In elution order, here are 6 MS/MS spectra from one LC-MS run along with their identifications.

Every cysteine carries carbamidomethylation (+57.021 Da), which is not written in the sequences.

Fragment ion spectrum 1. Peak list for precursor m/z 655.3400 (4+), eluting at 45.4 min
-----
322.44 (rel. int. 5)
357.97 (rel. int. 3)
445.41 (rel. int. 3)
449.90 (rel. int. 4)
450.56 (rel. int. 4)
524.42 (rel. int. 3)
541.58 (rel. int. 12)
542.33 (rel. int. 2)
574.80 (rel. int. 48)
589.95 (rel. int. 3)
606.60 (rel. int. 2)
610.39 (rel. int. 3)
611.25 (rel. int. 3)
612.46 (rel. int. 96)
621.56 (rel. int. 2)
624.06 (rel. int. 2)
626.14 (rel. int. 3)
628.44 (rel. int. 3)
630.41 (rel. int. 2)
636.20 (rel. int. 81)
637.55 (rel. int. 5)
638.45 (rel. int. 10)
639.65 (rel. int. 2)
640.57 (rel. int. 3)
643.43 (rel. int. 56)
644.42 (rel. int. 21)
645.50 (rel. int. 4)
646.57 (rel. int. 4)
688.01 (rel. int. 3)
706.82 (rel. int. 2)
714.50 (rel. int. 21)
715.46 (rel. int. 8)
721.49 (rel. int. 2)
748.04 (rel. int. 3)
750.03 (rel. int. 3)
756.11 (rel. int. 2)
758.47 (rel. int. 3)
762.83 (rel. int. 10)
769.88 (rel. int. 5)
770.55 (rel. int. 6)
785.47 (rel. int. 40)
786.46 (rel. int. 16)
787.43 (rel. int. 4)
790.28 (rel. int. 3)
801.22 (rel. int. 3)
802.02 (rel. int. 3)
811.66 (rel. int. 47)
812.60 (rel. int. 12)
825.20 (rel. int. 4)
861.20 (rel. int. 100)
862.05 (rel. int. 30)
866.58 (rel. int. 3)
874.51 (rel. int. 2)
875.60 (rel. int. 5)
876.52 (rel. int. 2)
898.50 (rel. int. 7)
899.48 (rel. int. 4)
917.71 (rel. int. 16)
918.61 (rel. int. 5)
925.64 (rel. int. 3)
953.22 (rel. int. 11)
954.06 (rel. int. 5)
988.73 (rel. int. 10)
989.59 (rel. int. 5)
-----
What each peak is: 643.43 = y6, 714.50 = y7 +A, 785.47 = y8 +A, 898.50 = y9 +L, 638.45 = b11²⁺, 811.66 = b14²⁺ +FAQ, 541.58 = b14³⁺, 861.20 = b15²⁺ +V, 917.71 = b16²⁺ +L, 612.46 = b16³⁺, 953.22 = b17²⁺ +A, 988.73 = b18²⁺ +A, 644.42 = y6+i, 715.46 = y7+i, 786.46 = y8+i, 899.48 = y9+i
Putative IDs:
  AEYHLQPEHVAFAQVLAAPQAEAK [high]
Monoisotopic mass: 2617.3289 Da | Precursor mass error: +0.8 ppm | Protein match: Protein transport protein SEC23 (CHLRE_03g180850v5, A8JH39) | Position in protein: 672-695

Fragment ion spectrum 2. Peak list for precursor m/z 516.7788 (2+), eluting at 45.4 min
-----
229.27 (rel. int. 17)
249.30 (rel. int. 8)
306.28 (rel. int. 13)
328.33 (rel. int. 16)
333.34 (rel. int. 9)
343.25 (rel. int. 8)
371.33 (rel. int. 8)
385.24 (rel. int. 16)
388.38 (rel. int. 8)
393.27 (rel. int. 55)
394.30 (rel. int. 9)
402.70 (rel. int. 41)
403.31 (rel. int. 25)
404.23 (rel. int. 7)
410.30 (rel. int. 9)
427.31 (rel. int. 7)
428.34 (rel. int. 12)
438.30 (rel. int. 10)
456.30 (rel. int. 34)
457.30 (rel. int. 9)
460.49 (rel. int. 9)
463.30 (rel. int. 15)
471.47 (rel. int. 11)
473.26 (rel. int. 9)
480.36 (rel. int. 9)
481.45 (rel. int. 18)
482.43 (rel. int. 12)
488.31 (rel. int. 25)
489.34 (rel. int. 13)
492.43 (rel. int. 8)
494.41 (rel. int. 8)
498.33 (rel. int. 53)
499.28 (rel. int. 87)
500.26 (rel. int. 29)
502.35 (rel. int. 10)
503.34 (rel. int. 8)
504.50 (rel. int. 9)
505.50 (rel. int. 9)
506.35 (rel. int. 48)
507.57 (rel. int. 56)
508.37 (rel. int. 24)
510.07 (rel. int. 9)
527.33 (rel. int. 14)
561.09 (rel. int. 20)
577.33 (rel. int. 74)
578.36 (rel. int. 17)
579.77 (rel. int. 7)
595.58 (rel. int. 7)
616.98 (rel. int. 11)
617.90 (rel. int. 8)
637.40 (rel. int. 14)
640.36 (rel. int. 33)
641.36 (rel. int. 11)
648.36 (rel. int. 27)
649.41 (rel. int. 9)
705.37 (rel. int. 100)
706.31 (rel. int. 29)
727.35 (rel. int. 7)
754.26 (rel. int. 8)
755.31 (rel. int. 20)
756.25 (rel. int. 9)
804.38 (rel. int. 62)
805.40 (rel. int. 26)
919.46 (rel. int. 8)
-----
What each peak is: 306.28 = y2 +MR, 393.27 = y3 +S, 506.35 = y4 +L, 577.33 = y5 +A, 648.36 = y6 +A, 705.37 = y7 +G, 804.38 = y8 +V, 402.70 = y8²⁺, 919.46 = y9 +D, 460.49 = y9²⁺, 229.27 = b2 +LD, 328.33 = b3 +V, 385.24 = b4 +G, 456.30 = b5 +A, 527.33 = b6 +A, 640.36 = b7 +L, 727.35 = b8 +S, 488.31 = y4-H2O, 438.30 = b5-H2O, 507.57 = prec-H2O²⁺, 394.30 = y3+i, 457.30 = b5+i, 578.36 = y5+i, 641.36 = b7+i, 649.41 = y6+i, 706.31 = y7+i, 805.40 = y8+i
Putative IDs:
  LDVGAALSMR [very high]
Monoisotopic mass: 1031.5434 Da | Precursor mass error: -0.3 ppm | Protein match: C2 NT-type domain-containing protein (CHLRE_10g446000v5, A0A2K3DAU8) | Position in protein: 829-838

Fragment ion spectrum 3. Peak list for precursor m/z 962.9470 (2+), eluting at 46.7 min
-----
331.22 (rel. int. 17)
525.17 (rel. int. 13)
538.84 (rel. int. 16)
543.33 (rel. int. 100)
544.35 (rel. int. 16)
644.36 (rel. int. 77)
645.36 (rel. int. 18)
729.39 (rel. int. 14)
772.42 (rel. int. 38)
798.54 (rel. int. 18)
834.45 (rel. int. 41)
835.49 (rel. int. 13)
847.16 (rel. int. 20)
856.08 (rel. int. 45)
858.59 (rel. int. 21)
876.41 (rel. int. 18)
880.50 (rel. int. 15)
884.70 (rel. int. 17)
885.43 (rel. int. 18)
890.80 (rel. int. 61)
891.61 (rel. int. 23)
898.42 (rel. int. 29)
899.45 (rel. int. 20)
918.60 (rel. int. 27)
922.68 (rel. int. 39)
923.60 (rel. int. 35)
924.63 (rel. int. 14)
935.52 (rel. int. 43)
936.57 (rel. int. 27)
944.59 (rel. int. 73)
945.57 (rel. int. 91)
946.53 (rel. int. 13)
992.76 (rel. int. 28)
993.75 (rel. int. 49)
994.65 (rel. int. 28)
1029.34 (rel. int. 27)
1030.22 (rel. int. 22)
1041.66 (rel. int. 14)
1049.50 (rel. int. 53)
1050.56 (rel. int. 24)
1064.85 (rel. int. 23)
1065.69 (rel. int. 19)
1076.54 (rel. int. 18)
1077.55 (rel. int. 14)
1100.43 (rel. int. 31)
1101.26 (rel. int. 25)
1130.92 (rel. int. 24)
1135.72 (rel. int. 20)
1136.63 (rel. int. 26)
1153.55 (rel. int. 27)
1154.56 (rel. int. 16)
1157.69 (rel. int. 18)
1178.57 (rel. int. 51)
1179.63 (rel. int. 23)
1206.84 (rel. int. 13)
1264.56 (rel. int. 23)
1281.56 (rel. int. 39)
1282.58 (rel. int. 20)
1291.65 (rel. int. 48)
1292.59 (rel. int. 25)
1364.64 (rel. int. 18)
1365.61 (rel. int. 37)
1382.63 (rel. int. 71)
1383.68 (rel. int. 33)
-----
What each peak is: 331.22 = y3 +GVR, 543.33 = y5 +PD, 644.36 = y6 +T, 772.42 = y7 +Q, 935.52 = y8 +Y, 1049.50 = y9 +N, 1178.57 = y10 +E, 1291.65 = y11 +L, 856.08 = y14²⁺ +CCV, 876.41 = b7, 1153.55 = b9 +NY, 1281.56 = b10 +Q, 1382.63 = b11 +T, 729.39 = b6-H2O, 1264.56 = b10-NH3, 1364.64 = b11-H2O, 1365.61 = b11-NH3, 544.35 = y5+i, 645.36 = y6+i, 936.57 = y8+i, 1050.56 = y9+i, 1154.56 = b9+i, 1179.63 = y10+i, 1282.58 = b10+i, 1292.59 = y11+i, 1383.68 = b11+i
Putative IDs:
  TLCCVLENYQTPDGVR [very high]
Monoisotopic mass: 1923.8819 Da | Precursor mass error: -1.3 ppm | Protein match: serine--tRNA ligase (CHLRE_03g189400v5, A8IRT6) | Position in protein: 408-423

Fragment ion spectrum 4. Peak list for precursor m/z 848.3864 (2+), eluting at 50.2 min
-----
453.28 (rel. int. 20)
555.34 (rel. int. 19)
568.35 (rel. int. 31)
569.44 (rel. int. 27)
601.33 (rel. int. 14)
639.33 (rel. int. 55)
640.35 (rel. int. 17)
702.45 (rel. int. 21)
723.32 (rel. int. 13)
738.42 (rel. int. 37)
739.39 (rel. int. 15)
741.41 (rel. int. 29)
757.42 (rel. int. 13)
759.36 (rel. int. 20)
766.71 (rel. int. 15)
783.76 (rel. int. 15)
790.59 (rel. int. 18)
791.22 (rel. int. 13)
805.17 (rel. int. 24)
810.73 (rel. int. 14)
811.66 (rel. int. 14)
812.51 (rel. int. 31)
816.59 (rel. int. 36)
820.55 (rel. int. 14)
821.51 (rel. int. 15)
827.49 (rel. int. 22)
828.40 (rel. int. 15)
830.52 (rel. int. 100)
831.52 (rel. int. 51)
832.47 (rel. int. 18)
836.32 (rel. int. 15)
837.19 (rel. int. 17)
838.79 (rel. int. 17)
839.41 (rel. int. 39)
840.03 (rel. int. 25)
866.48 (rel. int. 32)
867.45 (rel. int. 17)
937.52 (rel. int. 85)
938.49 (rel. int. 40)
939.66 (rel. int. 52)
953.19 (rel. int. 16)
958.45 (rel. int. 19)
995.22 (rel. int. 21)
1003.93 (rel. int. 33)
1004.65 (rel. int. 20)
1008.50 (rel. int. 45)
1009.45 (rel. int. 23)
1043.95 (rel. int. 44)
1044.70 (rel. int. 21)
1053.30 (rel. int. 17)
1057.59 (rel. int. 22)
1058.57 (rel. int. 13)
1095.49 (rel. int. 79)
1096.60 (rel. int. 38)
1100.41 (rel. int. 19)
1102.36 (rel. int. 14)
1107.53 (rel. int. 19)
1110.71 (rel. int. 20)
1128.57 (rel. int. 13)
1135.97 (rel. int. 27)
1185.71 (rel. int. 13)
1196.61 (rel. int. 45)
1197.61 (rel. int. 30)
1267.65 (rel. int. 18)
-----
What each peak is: 453.28 = y3 +MFR, 568.35 = y4 +D, 639.33 = y5 +A, 738.42 = y6 +V, 866.48 = y7 +Q, 937.52 = y8 +A, 1008.50 = y9 +A, 1095.49 = y10 +S, 1196.61 = y11 +T, 1267.65 = y12 +A, 601.33 = b6, 759.36 = b8 +SA, 830.52 = b9 +A, 958.45 = b10 +Q, 1057.59 = b11 +V, 1128.57 = b12 +A, 741.41 = b8-H2O, 839.41 = prec-H2O²⁺, 640.35 = y5+i, 739.39 = y6+i, 831.52 = b9+i, 867.45 = y7+i, 938.49 = y8+i, 1009.45 = y9+i, 1058.57 = b11+i, 1096.60 = y10+i, 1197.61 = y11+i
Putative IDs:
  SPEDATSAAQVADMFR [very high]
Monoisotopic mass: 1694.7570 Da | Precursor mass error: +0.7 ppm | Protein match: DNA ligase (CHLRE_07g325716v5, A0A2K3DJC2) | Position in protein: 936-951

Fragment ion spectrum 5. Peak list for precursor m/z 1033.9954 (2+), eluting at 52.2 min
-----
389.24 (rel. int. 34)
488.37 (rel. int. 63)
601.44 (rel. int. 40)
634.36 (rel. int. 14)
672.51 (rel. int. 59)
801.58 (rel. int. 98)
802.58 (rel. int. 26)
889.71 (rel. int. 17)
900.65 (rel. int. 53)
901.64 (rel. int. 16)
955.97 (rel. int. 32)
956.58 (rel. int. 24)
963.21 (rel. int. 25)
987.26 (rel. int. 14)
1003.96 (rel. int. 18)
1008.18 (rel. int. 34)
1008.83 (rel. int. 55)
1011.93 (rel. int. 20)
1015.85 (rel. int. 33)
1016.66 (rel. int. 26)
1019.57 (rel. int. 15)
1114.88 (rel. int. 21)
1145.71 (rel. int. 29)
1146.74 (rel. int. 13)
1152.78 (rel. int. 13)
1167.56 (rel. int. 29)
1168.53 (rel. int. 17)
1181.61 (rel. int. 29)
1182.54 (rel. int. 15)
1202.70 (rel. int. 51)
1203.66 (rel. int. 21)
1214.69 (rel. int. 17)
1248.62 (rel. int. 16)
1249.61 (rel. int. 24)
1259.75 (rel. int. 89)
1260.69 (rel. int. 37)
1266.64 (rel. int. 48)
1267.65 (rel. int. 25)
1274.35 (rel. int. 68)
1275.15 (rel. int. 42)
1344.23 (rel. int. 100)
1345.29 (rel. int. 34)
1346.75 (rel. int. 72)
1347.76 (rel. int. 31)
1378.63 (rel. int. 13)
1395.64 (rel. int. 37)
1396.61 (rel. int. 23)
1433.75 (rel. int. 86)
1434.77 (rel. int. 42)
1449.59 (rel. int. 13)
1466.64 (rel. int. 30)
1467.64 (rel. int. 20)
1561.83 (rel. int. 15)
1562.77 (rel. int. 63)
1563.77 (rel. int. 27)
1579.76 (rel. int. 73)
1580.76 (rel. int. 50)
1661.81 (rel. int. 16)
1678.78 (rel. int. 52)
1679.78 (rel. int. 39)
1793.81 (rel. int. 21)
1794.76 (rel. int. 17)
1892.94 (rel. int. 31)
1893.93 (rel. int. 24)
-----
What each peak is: 389.24 = y3 +DVR, 488.37 = y4 +V, 601.44 = y5 +I, 672.51 = y6 +A, 801.58 = y7 +E, 900.65 = y8 +V, 1145.71 = y10 +NM, 1202.70 = y11 +G, 1259.75 = y12 +G, 1346.75 = y13 +S, 1433.75 = y14 +S, 1562.77 = y15 +E, 889.71 = y17²⁺ +SQ, 963.21 = y18²⁺ +F, 634.36 = b6, 1167.56 = b12, 1266.64 = b13 +V, 1395.64 = b14 +E, 1466.64 = b15 +A, 1579.76 = b16 +I, 1678.78 = b17 +V, 1793.81 = b18 +D, 1892.94 = b19 +V, 1019.57 = b11-NH3, 1248.62 = b13-H2O, 1249.61 = b13-NH3, 1378.63 = b14-NH3, 1449.59 = b15-NH3, 1561.83 = b16-H2O, 1661.81 = b17-NH3, 802.58 = y7+i, 901.64 = y8+i, 1146.74 = y10+i, 1168.53 = b12+i, 1203.66 = y11+i, 1260.69 = y12+i, 1267.65 = b13+i, 1347.76 = y13+i, 1396.61 = b14+i, 1434.77 = y14+i, 1467.64 = b15+i, 1563.77 = y15+i, 1580.76 = b16+i, 1679.78 = b17+i, 1794.76 = b18+i, 1893.93 = b19+i
Putative IDs:
  AAFSQESSGGNMVEAIVDVR [very high]
Monoisotopic mass: 2065.9739 Da | Precursor mass error: +1.2 ppm | Protein match: Uncharacterized protein (CHLRE_16g655150v5, A0A2K3CT48) | Position in protein: 44-63

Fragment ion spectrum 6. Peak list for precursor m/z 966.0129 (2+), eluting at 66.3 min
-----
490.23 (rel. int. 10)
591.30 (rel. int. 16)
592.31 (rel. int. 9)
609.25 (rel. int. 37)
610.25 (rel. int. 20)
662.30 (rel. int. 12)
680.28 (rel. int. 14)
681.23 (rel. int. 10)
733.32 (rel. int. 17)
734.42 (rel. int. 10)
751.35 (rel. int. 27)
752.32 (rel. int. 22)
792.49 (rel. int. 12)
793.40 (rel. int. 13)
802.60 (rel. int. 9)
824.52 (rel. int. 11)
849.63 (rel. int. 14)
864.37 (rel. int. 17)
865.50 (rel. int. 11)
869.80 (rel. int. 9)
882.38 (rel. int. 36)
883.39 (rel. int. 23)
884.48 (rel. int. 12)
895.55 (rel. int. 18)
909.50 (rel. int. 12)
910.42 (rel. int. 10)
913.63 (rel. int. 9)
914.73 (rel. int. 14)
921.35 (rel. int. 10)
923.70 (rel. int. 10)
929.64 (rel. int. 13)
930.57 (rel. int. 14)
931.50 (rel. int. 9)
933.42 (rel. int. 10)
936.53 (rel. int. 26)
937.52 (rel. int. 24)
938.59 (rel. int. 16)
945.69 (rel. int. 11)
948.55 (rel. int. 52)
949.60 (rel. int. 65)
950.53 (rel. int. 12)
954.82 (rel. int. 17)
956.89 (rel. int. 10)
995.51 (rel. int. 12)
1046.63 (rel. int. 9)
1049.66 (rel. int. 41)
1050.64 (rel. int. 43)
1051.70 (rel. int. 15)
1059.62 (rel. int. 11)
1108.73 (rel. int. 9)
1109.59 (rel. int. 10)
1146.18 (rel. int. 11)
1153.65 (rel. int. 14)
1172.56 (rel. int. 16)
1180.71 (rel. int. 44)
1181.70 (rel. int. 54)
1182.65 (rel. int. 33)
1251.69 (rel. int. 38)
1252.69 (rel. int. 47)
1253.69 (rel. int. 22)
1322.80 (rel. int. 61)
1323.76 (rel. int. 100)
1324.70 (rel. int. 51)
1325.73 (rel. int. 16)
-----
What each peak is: 609.25 = y5, 680.28 = y6 +A, 751.35 = y7 +A, 882.38 = y8 +M, 995.51 = y9 +L, 936.53 = b9, 1049.66 = b10 +L, 1180.71 = b11 +M, 1251.69 = b12 +A, 1322.80 = b13 +A, 591.30 = y5-H2O, 662.30 = y6-H2O, 733.32 = y7-H2O, 864.37 = y8-H2O, 956.89 = prec-H2O²⁺, 734.42 = y7-H2O+i, 865.50 = y8-H2O+i, 883.39 = y8+i
Putative IDs:
  VAPEIALELLMAANFLDT [high]
Monoisotopic mass: 1930.0122 Da | Precursor mass error: -0.5 ppm | Protein match: Elongin-C (CHLRE_01g061442v5, A8JCS9) | Position in protein: 83-100

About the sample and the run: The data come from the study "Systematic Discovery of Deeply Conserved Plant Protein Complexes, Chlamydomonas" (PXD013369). The biological source of the sample is Chlamydomonas reinhardtii. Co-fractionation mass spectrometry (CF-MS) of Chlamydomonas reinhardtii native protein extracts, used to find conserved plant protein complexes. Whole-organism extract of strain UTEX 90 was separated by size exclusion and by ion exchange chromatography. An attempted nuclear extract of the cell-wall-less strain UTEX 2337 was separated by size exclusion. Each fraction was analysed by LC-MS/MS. Experimental condition: run type: fraction series; material: whole cells; fraction: 50. Protease for the digest: trypsin. The fragments were produced by CID. Fragment tolerance: 0.5 m/z.